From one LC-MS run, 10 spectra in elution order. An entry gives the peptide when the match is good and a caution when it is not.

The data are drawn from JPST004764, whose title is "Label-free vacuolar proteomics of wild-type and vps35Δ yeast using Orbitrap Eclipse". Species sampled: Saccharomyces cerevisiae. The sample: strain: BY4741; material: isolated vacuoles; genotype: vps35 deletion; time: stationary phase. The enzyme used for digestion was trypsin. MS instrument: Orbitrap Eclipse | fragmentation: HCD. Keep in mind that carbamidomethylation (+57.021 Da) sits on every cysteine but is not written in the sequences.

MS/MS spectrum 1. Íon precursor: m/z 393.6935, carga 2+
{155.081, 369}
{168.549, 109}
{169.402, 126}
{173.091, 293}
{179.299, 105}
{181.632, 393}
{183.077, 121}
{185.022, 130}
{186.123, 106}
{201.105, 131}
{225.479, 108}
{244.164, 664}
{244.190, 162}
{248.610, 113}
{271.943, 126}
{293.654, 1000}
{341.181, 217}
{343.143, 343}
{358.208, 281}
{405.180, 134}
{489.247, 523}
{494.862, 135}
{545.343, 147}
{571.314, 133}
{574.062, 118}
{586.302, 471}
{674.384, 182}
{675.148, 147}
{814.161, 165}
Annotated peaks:
m/z 244.164: y2
m/z 341.181: y3-NH3
m/z 358.208: y3
Sequences that fit: {"[+42.0106]-MSAPNPK": "very low, 30%", "anything else": "medium, 70%"}

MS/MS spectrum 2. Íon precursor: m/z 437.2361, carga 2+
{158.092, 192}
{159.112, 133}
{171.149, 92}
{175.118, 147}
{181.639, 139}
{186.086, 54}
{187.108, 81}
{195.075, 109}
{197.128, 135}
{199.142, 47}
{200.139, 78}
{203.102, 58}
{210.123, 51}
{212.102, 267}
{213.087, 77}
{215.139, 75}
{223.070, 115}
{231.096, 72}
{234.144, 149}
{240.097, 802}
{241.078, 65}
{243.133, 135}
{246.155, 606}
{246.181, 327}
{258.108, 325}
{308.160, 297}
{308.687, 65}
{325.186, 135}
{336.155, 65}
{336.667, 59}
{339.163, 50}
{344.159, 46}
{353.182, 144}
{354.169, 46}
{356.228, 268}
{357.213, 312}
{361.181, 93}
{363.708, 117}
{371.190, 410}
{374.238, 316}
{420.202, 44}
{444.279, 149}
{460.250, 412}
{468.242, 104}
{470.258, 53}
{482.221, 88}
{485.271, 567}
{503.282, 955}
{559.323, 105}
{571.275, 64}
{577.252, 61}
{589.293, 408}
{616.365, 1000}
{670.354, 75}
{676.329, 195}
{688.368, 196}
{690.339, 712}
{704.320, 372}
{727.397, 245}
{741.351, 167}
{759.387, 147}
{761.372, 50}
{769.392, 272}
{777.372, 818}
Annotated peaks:
m/z 215.139: int IE-CO
m/z 240.097: b2-H2O
m/z 241.078: b2-NH3
m/z 243.133: int IE
m/z 246.181: y2
m/z 258.108: b2
m/z 308.687: y5^2+
m/z 353.182: b3-H2O
m/z 354.169: b3-NH3
m/z 356.228: y3-H2O
m/z 357.213: y3-NH3
m/z 363.708: y6-H2O^2+
m/z 371.190: b3
m/z 374.238: y3
m/z 470.258: int IEQV
m/z 482.221: b4-H2O
m/z 485.271: y4-H2O
m/z 503.282: y4
m/z 616.365: y5
m/z 727.397: y6-NH3
Sequences that fit: {"EQIEQVK": "low, 60%", "anything else": "low, 40%"}

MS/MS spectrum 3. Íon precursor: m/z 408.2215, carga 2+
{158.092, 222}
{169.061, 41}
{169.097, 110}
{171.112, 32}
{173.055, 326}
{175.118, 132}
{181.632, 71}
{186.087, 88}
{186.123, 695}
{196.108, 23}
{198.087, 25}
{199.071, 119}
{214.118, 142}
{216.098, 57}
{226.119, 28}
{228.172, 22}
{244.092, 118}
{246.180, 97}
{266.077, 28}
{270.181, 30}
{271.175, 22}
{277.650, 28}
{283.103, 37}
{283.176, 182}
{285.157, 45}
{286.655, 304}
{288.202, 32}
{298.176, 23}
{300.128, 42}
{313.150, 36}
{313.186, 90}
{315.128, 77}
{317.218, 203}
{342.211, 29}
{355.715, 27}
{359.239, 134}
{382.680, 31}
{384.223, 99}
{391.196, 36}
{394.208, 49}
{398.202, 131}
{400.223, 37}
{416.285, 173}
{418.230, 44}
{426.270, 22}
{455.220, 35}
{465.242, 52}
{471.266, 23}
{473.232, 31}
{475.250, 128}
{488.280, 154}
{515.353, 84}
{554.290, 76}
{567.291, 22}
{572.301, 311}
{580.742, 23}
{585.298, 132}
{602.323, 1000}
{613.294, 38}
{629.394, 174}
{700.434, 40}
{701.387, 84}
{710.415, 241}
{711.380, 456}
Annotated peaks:
m/z 158.092: y1-NH3
m/z 175.118: y1
m/z 186.123: a2
m/z 196.108: b2-H2O
m/z 214.118: b2
m/z 271.175: y2-NH3
m/z 288.202: y2
m/z 315.128: int NEA
m/z 342.211: y3-NH3
m/z 359.239: y3
m/z 488.280: y4
m/z 585.298: y5-NH3
m/z 602.323: y5
m/z 701.387: y6
Sequences that fit: {"NVNEALR": "high, 98%"}
Elemental formula: C33H58N12O12
Matched intensity: 39%
Looks chimeric with: NANVVAVK (2+, m/z 407.74): b2 186.087, y2 246.180, b3 300.128, y3 317.218, y4 416.285, y5 515.353, y6 629.394, y7 700.434

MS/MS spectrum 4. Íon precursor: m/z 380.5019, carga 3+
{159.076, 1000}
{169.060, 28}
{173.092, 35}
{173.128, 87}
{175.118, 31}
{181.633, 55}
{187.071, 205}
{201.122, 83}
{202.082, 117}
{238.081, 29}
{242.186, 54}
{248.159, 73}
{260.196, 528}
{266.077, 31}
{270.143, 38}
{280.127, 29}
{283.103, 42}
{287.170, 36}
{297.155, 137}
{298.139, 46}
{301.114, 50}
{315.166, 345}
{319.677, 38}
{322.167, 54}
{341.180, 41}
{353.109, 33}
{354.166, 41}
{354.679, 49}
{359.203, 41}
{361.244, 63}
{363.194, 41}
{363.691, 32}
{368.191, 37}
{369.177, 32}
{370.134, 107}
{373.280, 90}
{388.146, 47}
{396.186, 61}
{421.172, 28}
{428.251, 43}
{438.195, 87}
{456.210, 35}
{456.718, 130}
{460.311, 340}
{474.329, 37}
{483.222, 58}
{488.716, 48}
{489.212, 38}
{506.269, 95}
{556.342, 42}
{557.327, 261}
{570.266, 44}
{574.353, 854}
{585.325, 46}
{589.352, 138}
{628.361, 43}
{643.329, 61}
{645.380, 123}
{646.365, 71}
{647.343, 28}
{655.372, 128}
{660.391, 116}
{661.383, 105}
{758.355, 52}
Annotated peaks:
m/z 175.118: y1
m/z 322.167: y5-CH4SO^2+
m/z 354.166: y5^2+
m/z 359.203: y3-CH4SO
m/z 456.718: y8-CH4SO^2+
m/z 488.716: y8^2+
m/z 506.269: y4-CH4SO
m/z 570.266: y4
m/z 643.329: y5-CH4SO
m/z 758.355: y6-CH4SO
Sequences that fit: {"YGPDHFTM[+15.9949]R": "low, 50%", "anything else": "low, 50%"}
Looks chimeric with: DANSIIK (2+, m/z 380.71): b2 187.071, y2 260.196, b3 301.114, y3 373.280, b4 388.146, y4 460.311, y5 574.353

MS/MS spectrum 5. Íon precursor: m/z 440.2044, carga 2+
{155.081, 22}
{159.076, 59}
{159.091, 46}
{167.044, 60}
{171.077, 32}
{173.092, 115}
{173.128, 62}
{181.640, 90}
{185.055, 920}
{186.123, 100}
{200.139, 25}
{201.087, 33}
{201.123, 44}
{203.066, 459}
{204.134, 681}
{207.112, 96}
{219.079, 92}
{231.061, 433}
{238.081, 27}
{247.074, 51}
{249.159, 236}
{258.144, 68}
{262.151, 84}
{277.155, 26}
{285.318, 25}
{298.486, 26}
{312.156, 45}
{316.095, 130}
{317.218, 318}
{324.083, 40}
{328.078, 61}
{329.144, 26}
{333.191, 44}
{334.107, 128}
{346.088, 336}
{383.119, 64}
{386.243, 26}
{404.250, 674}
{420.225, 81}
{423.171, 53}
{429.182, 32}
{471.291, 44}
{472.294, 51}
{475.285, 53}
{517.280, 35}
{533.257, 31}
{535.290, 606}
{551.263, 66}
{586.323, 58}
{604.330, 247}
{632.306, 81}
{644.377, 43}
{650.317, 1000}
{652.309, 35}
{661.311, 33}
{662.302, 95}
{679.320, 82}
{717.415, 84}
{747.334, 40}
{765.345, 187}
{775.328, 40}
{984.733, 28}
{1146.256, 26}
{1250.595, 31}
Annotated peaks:
m/z 159.091: immonium W
m/z 173.092: a2
m/z 201.087: b2
m/z 329.144: b3
m/z 333.191: y2
m/z 420.225: y3
m/z 533.257: y4-H2O
m/z 551.263: y4
m/z 661.311: y5-H2O
m/z 679.320: y5
Sequences that fit: {"AEQMSWK": "low, 60%", "anything else": "low, 40%"}
Looks chimeric with: DDDMSLGK (2+, m/z 440.69): y2 204.134, b2 231.061, y3 317.218, b3 346.088, y4 404.250, y5 535.290, y6 650.317, y7 765.345

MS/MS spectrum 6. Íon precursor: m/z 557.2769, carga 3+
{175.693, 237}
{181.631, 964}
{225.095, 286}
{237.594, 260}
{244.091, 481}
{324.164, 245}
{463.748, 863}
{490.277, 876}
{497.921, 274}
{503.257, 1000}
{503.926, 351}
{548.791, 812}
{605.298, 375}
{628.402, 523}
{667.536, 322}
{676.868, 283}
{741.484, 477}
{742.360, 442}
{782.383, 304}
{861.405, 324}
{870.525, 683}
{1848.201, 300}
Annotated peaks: no ion series assigned
Sequences that fit: not identified

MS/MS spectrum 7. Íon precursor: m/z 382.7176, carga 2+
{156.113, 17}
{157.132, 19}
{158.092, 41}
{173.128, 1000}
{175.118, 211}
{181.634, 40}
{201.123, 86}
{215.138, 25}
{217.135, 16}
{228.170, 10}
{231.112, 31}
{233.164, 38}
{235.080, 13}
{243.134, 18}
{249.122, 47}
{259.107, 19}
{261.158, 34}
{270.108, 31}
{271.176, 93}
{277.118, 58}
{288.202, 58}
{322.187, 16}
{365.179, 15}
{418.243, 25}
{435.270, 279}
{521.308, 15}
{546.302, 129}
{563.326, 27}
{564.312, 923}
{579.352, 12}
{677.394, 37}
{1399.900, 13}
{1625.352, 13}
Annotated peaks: no ion series assigned
Sequences that fit: no peptide assigned

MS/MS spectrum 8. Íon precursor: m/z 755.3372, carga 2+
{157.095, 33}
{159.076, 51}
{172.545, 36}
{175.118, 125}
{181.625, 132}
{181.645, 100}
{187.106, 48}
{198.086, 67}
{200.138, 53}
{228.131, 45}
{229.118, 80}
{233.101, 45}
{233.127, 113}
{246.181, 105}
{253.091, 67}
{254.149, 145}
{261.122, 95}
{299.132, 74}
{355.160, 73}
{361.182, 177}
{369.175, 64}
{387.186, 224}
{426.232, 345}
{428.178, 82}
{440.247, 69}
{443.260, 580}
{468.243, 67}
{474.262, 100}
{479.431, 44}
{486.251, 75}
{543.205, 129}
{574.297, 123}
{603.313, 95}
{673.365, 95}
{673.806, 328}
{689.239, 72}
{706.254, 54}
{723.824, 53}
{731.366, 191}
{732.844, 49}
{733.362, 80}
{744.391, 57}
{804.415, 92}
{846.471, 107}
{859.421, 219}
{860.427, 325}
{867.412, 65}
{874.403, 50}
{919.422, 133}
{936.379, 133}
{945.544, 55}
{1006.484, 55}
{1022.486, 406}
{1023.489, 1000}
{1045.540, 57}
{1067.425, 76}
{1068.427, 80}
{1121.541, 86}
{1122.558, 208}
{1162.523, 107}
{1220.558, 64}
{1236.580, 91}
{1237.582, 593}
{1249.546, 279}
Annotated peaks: no ion series assigned
Sequences that fit: unknown
Several fragments fit a peptide of similar m/z: GTIDVYQQEIGER (2+, m/z 754.37): b2 159.076, y1 175.118, y3 361.182, b4 387.186, y5 603.313, y6 731.366, y7 859.421, y8 1022.486, y10 1236.580

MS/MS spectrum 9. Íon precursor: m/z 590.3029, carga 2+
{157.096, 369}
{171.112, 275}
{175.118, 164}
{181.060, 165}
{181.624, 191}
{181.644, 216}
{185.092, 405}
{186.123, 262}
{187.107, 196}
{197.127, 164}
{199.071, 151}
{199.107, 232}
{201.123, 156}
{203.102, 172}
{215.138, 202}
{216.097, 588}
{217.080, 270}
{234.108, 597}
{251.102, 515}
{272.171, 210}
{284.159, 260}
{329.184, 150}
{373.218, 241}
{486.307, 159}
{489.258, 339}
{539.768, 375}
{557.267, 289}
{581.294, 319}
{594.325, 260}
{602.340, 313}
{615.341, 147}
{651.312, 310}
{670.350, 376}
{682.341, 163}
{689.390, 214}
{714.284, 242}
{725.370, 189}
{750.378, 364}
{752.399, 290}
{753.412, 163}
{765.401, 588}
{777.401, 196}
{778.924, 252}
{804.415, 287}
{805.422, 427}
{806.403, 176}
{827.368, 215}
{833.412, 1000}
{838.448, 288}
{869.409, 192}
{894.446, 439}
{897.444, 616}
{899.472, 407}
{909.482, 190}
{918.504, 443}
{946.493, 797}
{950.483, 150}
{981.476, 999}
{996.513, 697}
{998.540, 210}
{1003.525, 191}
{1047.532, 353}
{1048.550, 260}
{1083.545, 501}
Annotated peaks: no ion series assigned
Sequences that fit: none found
Several fragments fit a peptide of similar m/z: TPSEYIQWR (2+, m/z 590.29): y1 175.118, b2 199.107, y3 489.258, y4 602.340, y5 765.401, y6 894.446, y7 981.476

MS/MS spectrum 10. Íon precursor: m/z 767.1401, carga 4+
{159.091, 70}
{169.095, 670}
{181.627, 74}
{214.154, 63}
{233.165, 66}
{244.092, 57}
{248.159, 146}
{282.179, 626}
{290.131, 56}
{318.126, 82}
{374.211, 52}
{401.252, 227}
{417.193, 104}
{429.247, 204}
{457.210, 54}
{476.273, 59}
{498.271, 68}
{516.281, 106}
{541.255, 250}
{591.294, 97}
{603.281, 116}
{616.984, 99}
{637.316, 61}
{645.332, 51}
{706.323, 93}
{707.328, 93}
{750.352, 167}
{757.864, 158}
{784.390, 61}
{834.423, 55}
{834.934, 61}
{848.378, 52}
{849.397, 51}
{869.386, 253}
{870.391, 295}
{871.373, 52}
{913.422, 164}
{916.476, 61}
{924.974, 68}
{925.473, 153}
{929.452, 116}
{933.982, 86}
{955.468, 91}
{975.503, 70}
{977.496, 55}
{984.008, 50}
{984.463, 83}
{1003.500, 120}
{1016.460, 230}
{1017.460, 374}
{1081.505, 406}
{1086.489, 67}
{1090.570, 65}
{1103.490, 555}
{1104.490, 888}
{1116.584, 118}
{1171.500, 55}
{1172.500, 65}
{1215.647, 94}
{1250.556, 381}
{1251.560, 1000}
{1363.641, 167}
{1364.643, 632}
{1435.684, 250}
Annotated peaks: no ion series assigned
Sequences that fit: unidentified